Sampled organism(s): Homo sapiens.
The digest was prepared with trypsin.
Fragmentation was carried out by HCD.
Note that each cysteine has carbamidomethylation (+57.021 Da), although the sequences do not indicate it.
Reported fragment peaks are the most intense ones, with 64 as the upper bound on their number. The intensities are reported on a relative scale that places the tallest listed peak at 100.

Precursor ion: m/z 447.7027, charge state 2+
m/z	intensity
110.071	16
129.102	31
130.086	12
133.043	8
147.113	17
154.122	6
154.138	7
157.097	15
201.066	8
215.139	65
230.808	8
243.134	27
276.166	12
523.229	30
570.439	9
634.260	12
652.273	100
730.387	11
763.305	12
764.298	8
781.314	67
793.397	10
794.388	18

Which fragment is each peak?
276.166 (y2); 523.229 (y4); 652.273 (y5); 781.314 (y6); 243.134 (b2); 634.260 (y5-H2O); 763.305 (y6-H2O); 215.139 (a2); 133.043 (imm C(cam))

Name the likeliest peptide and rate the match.
  LEESCTR (99%)